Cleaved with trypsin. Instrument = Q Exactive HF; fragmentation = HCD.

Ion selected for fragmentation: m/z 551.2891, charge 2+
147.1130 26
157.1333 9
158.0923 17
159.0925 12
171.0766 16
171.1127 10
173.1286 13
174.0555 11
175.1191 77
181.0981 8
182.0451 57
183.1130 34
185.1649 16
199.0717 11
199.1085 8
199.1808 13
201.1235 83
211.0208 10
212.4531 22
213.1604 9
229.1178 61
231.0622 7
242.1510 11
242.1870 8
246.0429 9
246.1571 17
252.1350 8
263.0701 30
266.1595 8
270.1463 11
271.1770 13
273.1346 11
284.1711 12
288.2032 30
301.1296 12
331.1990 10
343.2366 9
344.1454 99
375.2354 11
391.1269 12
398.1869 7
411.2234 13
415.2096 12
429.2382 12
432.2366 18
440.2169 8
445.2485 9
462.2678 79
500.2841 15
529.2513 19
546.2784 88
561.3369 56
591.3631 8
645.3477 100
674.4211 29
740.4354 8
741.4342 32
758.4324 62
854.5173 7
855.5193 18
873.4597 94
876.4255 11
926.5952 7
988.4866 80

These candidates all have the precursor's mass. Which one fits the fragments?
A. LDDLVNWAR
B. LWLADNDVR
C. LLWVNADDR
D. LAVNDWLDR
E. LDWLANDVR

Answer A: LDDLVNWAR.

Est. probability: 0.99
Interpreted peaks: y1-NH3 158.0923; imm. W 159.0925; y1 175.1191; LV-CO internal 185.1649; a2 201.1235; LV internal 213.1604; b2 229.1178; DD internal 231.0622; y2 246.1571; NW-CO internal 273.1346; NW internal 301.1296; b3 344.1454; y3-NH3 415.2096; y3 432.2366; y4-NH3 529.2513; y4 546.2784; y5 645.3477; y6 758.4324; y7 873.4597; y8 988.4866